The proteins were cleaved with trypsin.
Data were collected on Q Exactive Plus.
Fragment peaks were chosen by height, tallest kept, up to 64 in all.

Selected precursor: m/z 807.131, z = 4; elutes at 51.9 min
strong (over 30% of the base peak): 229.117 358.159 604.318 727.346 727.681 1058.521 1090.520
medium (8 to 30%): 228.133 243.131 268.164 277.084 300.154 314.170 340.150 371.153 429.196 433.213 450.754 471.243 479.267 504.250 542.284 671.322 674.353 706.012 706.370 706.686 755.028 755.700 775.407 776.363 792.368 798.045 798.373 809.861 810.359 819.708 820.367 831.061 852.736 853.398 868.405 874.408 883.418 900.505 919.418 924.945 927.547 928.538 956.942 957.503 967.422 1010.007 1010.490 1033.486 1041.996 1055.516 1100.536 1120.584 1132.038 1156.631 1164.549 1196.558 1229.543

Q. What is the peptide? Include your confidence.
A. DIELAEVEM[+15.9949]PGLM[+15.9949]AC[+57.0215]REEYGPAKPFGGAR (confidence 0.99)

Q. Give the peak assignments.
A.
- y6, 604.318
- y9, 900.505
- y9²⁺, 450.754
- y10²⁺, 479.267
- y11, 1120.584
- y16²⁺, 883.418
- y17²⁺, 956.942
- y19²⁺, 1041.996
- y20²⁺, 1090.520
- y20³⁺, 727.346
- y21³⁺, 776.363
- b2, 229.117
- b3, 358.159
- b4, 471.243
- b5, 542.284
- b6, 671.322
- y16-H2O²⁺, 874.408
- y17-CH4SO²⁺, 924.945
- y19-NH3²⁺, 1033.486
- y20-CH4SO²⁺, 1058.521
- b3-H2O, 340.150
- internal IE, 243.131
- internal PGL, 268.164
- internal EM[+15.9949], 277.084
- internal AEV, 300.154
- internal ELA, 314.170
- internal AEVE, 429.196
- y20³⁺+i, 727.681

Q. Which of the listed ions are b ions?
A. b2, b3, b4, b5 and b6.

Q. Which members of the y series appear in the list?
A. y6, y9, y10, y11, y16, y17, y19, y20 and y21.

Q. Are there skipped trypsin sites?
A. No cut occurred after R16, so the count is 1.